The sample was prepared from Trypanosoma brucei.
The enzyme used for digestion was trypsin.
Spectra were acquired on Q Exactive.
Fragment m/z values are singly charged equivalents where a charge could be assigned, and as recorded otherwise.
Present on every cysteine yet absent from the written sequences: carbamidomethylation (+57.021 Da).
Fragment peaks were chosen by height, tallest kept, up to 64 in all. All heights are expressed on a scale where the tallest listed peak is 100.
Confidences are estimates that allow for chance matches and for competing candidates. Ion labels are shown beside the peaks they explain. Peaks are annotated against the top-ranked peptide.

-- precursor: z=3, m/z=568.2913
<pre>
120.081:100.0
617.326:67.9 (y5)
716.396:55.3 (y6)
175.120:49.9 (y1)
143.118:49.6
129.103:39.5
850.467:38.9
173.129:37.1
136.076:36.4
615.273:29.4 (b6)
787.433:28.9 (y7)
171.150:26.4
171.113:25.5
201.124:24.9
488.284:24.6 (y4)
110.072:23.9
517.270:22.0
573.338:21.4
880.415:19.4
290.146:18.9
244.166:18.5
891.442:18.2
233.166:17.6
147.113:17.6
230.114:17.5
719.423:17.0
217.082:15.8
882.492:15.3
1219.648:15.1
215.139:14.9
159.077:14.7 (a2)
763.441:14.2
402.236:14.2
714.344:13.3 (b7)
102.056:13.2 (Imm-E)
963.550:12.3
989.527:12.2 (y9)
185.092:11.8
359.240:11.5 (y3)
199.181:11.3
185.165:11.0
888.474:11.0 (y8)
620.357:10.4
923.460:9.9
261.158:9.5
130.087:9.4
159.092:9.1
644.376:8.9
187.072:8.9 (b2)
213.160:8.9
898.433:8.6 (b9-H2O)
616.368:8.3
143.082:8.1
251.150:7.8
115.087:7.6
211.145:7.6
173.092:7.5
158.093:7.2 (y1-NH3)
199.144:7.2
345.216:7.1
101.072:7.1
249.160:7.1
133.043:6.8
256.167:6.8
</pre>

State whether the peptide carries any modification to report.
No, none.

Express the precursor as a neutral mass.
1701.852 Da, calculated as (m/z − 1.00728) × 3.

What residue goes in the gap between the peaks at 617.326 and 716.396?
Taking the difference yields 99.070, in agreement with valine (V), residue mass 99.068.

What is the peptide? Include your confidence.
DADKNAVTTAVEEALR
Chance of being right: 0.99
Alternatives: n/a

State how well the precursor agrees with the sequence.
m/z calculated: 568.2917. Resulting error: -0.7 ppm.